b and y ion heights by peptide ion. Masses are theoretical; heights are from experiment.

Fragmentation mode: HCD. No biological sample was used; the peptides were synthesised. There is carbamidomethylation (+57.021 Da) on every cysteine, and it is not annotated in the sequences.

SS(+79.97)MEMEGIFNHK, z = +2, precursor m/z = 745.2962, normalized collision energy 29
147.113:15 y1
255.038:4 b2
284.172:23 y2
398.215:23 y3
488.239:9 y8(2+)
515.121:8 b4
545.283:53 y4
552.761:4 y9(2+)
618.281:10 y10(2+)
658.367:9 y5
715.389:100 y6
844.431:76 y7
975.472:82 y8
1104.514:52 y9

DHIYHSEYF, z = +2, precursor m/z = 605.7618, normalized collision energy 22
166.086:17 y1
253.093:27 b2
329.150:34 y2
333.653:1 b5(2+)
366.177:11 b3
377.169:3 b6(2+)
441.691:44 b7(2+)
458.192:1 y3
523.222:100 b8(2+)
529.241:5 b4
545.224:3 y4
548.248:9 y8(2+)
666.299:9 b5
682.283:5 y5
753.331:5 b6
845.346:12 y6
882.374:37 b7
958.430:18 y7
1045.437:17 b8

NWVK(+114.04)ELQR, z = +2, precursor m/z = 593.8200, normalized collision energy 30
175.119:18 y1
301.130:42 b2
303.178:16 y2
394.225:6 y5(2+)
400.198:16 b3
416.262:13 y3
443.759:16 y6(2+)
536.799:34 y7(2+)
545.304:34 y4
642.336:2 b4
787.442:100 y5
886.510:78 y6
1072.590:4 y7

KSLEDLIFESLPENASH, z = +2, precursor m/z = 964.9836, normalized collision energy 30
156.077:43 y1
216.134:3 b2
243.109:30 y2
314.146:11 y3
329.218:5 b3
428.189:14 y4
458.261:9 b4
557.231:3 y5
573.288:20 b5
654.284:100 y6
686.372:24 b6
767.368:13 y7
799.456:38 b7
843.933:2 b15(2+)
854.400:21 y8
946.524:13 b8
983.443:16 y9
1075.567:11 b9
1130.511:36 y10
1162.599:7 b10
1243.595:10 y11
1275.683:14 b11
1356.679:3 y12

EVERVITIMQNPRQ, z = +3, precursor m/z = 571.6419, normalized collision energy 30
147.076:29 y1
200.619:5 y3(2+)
229.118:17 b2
303.178:3 y2
307.169:2 b5(2+)
321.670:4 y5(2+)
363.711:1 b6(2+)
387.190:9 y6(2+)
400.230:57 y3
414.235:8 b7(2+)
443.732:2 y7(2+)
470.777:1 b8(2+)
514.273:70 y4
613.330:11 b5
642.332:100 y5
678.382:5 y11(2+)
726.414:14 b6
742.904:15 y12(2+)
773.372:71 y6
792.438:9 y13(2+)
827.462:43 b7
886.456:15 y7
940.546:43 b8
987.504:12 y8
1071.587:12 b9
1199.645:2 b10

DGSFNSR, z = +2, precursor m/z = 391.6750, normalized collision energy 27
173.056:40 b2
175.119:22 y1
260.088:10 b3
262.151:23 y2
305.651:4 y5(2+)
376.194:100 y3
523.262:83 y4
610.294:67 y5
667.316:29 y6

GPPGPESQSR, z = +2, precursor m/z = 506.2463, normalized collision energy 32
155.081:31 b2
252.134:3 b3
309.156:4 b4
352.172:3 y6(2+)
429.209:13 y8(2+)
477.242:4 y4
477.736:12 y9(2+)
703.337:15 y6
760.358:21 y7
857.411:100 y8